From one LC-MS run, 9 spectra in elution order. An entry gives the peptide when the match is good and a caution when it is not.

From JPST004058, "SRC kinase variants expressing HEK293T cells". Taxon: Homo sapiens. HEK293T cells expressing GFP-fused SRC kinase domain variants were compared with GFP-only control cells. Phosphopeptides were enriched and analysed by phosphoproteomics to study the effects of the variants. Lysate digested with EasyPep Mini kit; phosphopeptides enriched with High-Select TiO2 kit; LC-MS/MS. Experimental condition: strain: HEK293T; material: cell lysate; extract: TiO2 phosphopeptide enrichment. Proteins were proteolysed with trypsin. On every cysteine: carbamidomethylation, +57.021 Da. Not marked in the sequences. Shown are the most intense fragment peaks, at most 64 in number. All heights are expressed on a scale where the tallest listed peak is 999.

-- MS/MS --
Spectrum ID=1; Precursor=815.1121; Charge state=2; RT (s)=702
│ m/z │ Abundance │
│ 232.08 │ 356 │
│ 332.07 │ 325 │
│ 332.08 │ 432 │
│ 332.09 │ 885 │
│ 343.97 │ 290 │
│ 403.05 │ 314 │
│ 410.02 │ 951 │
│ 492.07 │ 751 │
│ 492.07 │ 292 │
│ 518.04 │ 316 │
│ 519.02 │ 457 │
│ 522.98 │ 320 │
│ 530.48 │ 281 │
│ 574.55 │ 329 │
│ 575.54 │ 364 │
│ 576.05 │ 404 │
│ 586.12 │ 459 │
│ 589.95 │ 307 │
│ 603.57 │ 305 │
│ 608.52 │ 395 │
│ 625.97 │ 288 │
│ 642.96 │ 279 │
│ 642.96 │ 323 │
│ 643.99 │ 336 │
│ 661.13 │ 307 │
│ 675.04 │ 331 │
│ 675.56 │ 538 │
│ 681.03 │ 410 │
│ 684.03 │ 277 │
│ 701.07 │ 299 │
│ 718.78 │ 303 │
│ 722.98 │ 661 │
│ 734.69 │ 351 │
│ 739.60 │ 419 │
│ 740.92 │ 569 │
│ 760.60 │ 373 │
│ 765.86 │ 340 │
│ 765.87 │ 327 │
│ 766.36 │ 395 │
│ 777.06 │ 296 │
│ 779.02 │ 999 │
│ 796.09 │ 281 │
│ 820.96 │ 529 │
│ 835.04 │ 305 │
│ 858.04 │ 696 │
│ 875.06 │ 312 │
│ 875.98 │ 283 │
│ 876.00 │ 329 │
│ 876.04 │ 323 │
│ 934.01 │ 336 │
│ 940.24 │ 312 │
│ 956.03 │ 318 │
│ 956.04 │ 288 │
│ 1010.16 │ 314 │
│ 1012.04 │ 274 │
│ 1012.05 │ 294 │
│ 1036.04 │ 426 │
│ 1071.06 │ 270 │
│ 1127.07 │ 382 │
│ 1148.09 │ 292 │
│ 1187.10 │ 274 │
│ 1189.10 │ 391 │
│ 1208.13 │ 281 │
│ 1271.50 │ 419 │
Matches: unknown

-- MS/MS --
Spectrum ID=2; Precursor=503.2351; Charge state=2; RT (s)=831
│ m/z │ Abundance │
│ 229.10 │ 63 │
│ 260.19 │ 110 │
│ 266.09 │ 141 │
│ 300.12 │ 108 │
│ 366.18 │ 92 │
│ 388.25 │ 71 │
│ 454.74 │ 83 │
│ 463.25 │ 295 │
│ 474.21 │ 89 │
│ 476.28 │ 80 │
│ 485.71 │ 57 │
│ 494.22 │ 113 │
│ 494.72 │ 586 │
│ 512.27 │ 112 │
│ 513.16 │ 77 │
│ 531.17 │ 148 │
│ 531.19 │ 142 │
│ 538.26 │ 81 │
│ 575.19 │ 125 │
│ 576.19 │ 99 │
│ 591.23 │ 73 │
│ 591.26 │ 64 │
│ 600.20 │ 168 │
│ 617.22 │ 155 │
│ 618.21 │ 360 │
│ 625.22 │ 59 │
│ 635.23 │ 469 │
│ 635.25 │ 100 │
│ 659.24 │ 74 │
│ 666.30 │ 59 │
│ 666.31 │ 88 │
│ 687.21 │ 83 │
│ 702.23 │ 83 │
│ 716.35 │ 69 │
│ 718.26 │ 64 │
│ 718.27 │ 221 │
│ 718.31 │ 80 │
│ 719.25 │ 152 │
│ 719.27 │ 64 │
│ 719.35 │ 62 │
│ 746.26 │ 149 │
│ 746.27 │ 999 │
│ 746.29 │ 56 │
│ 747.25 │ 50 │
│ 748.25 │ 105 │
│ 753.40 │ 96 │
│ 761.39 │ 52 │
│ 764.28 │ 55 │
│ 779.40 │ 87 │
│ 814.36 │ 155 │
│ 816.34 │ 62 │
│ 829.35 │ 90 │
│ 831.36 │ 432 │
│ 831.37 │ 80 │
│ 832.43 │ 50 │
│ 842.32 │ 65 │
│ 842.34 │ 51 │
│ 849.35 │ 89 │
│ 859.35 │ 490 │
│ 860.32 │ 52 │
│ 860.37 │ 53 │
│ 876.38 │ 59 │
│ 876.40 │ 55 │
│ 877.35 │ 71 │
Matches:
#1 RMY[+79.9663]SQLK, 0.85
Peak labels:
260.19  y2
388.25  y3
494.22  precursor-H2O^2+
494.72  precursor-NH3^2+
513.16  b3-H2O
531.17  b3
600.20  b4-H2O
618.21  b4
718.26  a5
718.31  y5
746.27  b5
842.32  b6-NH3
849.35  y6
859.35  b6

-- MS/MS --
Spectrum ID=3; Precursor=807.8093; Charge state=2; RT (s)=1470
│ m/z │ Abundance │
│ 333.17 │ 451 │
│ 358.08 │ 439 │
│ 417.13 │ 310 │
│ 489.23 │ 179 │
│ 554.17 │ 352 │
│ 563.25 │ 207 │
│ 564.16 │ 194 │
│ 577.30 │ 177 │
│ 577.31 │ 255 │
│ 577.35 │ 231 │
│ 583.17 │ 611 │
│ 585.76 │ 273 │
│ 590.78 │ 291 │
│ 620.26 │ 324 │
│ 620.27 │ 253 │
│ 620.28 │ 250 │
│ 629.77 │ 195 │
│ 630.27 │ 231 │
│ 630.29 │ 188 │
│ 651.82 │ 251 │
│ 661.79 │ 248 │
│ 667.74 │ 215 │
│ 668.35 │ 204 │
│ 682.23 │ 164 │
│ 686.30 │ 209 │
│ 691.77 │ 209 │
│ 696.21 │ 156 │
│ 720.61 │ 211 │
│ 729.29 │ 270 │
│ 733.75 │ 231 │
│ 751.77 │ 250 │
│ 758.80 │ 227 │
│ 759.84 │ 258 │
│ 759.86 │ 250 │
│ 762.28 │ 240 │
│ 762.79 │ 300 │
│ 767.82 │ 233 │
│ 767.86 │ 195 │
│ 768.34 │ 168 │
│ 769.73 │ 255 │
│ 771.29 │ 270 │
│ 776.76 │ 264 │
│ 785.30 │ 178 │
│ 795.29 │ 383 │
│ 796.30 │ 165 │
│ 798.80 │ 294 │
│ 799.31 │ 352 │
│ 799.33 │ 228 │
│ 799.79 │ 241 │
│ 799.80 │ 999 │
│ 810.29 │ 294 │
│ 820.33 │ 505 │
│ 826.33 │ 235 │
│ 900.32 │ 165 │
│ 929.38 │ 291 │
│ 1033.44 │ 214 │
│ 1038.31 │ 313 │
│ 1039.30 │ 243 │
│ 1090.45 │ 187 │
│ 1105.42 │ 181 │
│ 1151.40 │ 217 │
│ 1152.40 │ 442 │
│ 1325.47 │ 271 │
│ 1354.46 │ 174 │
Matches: no reliable match

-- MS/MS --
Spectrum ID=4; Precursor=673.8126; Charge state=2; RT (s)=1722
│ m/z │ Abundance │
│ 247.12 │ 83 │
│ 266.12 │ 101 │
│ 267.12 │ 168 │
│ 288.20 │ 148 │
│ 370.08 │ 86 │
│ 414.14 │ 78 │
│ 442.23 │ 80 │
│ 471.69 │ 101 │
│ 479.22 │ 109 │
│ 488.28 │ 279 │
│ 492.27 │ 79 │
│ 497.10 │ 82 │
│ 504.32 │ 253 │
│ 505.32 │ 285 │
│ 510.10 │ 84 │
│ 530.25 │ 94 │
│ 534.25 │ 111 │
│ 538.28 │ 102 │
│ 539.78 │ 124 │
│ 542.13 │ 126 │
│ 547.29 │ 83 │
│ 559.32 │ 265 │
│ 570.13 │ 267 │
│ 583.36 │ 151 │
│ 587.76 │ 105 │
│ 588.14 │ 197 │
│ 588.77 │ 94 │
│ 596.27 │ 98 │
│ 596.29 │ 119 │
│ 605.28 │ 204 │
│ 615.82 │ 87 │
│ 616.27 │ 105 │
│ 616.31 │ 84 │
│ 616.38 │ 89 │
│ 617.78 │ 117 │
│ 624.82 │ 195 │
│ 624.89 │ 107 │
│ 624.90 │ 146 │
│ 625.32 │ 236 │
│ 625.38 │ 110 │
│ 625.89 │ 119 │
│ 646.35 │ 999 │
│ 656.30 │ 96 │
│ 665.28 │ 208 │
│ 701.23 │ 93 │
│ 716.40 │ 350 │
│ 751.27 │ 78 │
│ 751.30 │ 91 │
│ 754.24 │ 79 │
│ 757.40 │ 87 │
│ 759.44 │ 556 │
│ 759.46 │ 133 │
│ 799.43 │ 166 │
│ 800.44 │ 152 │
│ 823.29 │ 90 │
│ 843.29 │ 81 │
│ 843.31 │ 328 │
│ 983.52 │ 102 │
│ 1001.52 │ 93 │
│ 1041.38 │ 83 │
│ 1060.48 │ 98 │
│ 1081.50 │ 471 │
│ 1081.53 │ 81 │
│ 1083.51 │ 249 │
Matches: unknown

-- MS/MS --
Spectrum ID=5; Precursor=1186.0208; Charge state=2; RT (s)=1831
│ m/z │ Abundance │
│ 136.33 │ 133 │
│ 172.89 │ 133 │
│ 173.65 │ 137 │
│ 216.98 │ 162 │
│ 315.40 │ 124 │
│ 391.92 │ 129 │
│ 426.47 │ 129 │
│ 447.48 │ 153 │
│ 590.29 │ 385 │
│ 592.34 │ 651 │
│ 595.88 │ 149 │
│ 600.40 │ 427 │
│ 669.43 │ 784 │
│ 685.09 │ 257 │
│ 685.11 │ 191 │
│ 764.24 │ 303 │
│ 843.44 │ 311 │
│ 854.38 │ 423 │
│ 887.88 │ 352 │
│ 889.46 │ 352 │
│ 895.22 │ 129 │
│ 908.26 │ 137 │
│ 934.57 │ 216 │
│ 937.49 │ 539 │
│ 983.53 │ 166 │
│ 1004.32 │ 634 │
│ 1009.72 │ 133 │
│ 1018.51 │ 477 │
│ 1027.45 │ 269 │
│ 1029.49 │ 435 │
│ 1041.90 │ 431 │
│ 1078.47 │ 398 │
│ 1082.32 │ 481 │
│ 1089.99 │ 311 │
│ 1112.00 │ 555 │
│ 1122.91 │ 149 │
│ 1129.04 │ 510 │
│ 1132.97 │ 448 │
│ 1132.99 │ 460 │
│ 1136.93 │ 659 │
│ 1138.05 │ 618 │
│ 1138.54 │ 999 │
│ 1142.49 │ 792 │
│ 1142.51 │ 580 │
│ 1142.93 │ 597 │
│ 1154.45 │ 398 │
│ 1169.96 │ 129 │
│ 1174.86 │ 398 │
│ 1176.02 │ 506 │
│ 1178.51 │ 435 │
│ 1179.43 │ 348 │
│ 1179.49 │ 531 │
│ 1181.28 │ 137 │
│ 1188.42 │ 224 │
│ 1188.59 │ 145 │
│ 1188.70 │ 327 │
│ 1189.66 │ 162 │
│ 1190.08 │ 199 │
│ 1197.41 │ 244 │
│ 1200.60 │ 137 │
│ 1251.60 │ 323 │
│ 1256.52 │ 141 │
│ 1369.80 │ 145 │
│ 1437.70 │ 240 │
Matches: unidentified

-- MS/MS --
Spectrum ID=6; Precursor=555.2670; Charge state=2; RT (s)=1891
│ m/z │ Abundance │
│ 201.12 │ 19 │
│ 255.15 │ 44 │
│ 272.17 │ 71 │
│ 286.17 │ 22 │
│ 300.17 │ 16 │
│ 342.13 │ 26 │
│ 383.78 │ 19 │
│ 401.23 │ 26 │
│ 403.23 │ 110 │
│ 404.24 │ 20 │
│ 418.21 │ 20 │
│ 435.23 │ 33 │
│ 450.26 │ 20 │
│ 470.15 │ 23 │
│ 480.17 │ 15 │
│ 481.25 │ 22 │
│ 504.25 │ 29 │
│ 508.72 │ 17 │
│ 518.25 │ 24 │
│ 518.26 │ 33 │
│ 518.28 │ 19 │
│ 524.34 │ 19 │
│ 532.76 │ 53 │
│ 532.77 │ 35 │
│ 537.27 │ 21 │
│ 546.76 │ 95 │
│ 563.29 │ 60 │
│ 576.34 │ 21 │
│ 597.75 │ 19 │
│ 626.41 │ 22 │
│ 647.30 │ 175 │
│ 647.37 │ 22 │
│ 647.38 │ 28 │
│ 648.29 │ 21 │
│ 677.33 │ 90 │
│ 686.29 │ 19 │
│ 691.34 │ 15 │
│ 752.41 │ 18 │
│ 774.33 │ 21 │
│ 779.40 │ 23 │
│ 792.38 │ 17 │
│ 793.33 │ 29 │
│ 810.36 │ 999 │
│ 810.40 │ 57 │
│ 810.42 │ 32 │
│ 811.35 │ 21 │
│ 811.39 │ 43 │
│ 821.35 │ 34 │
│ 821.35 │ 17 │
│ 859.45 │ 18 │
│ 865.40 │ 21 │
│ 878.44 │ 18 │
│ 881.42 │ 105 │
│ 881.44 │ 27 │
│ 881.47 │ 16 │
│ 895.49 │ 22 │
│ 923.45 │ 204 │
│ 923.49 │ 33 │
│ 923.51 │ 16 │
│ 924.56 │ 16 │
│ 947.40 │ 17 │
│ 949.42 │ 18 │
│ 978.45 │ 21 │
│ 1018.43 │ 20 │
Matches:
#1 WIYEDVER, 0.95
Peak labels:
272.17  a2
300.17  b2
403.23  y3
435.23  a3
518.26  y4
546.76  precursor-NH3^2+
647.30  y5
793.33  y6-NH3
810.36  y6
923.45  y7

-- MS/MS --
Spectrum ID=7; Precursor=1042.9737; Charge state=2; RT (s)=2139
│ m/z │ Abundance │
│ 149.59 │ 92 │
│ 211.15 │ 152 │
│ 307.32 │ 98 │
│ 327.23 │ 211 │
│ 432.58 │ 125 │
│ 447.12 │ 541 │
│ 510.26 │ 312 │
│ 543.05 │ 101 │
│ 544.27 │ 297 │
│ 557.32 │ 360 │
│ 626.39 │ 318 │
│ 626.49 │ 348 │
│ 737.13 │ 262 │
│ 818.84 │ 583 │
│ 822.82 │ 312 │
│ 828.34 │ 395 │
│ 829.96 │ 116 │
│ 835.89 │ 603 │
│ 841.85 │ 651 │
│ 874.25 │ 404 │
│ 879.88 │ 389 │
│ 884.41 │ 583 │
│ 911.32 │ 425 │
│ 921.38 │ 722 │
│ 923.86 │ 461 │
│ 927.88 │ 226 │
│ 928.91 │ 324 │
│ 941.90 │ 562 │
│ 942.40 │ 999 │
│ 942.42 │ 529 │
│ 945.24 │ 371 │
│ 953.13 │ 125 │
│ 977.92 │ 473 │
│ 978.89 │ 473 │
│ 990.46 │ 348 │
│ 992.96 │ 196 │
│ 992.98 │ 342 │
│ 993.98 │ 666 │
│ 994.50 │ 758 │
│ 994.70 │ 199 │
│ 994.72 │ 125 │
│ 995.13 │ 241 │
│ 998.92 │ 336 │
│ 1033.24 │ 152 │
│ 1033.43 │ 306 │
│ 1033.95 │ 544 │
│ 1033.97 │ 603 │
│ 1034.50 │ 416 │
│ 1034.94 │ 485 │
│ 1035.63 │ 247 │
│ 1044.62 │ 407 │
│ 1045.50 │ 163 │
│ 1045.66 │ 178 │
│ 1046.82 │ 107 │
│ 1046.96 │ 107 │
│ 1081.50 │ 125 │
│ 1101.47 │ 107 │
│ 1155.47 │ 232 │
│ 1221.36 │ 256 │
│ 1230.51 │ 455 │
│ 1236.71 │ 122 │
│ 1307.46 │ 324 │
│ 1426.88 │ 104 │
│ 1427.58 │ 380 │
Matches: not identified

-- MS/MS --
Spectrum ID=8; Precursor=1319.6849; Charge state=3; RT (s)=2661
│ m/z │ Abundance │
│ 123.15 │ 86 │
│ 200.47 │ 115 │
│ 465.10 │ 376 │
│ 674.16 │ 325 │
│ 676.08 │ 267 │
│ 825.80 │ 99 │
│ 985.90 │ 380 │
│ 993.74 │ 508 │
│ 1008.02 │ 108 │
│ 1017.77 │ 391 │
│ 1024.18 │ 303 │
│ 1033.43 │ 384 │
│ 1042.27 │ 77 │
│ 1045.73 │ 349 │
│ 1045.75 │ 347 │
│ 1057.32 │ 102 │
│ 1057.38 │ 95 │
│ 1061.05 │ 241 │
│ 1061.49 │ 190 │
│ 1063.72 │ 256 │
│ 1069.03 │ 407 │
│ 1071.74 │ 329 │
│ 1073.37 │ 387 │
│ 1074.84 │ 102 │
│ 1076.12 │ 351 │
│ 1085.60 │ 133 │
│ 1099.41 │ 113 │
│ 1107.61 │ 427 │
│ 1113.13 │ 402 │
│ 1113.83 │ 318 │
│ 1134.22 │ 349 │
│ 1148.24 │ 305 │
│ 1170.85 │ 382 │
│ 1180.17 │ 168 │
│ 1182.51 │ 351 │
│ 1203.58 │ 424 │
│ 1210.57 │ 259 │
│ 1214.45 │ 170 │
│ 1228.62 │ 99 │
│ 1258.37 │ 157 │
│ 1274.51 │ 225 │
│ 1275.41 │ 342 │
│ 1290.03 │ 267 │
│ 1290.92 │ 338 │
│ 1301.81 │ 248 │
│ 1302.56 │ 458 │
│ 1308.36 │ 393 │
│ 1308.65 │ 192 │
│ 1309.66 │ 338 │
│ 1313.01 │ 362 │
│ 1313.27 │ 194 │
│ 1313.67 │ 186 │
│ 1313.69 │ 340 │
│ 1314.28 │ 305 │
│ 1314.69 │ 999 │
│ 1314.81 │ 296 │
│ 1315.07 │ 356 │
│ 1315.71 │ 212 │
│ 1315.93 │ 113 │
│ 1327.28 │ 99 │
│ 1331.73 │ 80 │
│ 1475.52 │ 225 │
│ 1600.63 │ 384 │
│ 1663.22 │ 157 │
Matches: unidentified

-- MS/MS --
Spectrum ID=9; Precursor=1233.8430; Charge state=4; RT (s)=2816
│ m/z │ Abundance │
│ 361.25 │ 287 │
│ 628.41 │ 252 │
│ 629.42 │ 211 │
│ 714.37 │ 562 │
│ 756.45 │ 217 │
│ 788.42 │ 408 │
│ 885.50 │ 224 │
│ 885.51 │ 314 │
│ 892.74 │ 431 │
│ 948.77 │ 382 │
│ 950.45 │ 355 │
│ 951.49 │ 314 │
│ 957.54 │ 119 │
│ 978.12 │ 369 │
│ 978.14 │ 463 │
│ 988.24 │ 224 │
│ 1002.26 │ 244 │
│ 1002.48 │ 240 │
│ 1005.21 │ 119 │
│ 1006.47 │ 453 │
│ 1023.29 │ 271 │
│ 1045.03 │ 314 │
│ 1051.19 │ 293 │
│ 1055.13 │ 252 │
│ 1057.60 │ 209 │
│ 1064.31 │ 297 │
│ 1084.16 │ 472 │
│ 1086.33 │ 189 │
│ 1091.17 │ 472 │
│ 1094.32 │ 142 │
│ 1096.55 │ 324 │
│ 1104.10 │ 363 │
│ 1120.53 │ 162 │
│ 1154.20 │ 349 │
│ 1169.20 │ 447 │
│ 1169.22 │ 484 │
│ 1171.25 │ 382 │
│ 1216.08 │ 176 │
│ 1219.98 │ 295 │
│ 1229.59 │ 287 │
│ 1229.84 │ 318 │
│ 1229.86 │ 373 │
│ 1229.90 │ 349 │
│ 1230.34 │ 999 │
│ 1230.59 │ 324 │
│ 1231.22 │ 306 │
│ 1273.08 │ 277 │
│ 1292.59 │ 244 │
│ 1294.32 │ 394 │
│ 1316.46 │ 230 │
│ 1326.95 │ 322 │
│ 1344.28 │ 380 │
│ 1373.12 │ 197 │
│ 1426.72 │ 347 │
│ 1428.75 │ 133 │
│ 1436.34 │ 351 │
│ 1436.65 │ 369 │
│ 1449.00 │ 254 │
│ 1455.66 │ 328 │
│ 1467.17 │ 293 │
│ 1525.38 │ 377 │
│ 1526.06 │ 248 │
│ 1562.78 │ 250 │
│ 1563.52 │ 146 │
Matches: unassigned